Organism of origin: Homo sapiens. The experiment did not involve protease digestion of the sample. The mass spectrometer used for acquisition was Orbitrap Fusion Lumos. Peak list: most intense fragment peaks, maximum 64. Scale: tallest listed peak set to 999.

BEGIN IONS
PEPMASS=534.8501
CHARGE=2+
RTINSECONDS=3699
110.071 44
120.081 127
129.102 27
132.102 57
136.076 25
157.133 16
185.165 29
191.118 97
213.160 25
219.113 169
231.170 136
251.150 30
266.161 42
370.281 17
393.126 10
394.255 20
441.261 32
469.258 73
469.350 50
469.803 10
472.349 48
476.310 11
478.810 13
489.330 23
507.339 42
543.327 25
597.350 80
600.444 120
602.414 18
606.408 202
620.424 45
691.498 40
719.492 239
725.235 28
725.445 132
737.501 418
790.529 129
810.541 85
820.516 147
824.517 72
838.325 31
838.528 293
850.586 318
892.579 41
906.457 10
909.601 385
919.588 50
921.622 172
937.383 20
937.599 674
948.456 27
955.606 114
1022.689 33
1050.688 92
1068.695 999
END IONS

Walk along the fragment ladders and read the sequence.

The precursor, m/z 534.8501 with charge state 2+, has neutral mass 1067.686 Da.

y series, read from the C-terminus, starting from water plus a proton (19.018):
y1 132.102: +113.084 = L/I
y2 231.170: +99.068 = V
y4 472.349: +241.179 = a gap that fits K + L/I (order open)
y5 600.444: +128.095 = K
y6 737.501: +137.057 = H
y7 850.586: +113.085 = L/I
y8 921.622: +71.036 = A
Difference between MH+ and the last y ion: 147.07 = F

b ladder, read from the N-terminal end, beginning with a proton (1.007):
b2 219.113: +218.106 = a gap that fits A + F (order open)
b4 469.258: +250.145 = a gap that fits H + L/I (order open)
b5 597.350: +128.092 = K
b6 725.445: +128.095 = K
b7 838.528: +113.083 = L/I
b8 937.599: +99.071 = V
MH+ minus water minus the last b ion: 113.08 = L/I

Spectrum assigned to FAIHKKIVL (calc. 1067.686 Da). The masses do not tell L from I, so that choice is not read from the ladders.

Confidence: 99%
Labelled peaks: 110.071: immonium H | 120.081: immonium F | 132.102: y1 | 191.118: a2 | 213.160: y2-H2O | 219.113: b2 | 231.170: y2 | 251.150: internal-IH | 266.161: internal-HK | 370.281: internal-KKI | 394.255: internal-HKK | 441.261: a4 | 469.258: b4 | 469.350: internal-KKIV | 472.349: y4 | 507.339: internal-IHKK | 597.350: b5 | 600.444: y5 | 725.445: b6 | 737.501: y6 | 820.516: b7-H2O | 838.528: b7 | 850.586: y7 | 909.601: a8 | 919.588: b8-H2O | 921.622: y8 | 937.599: b8 | 1068.695: precursor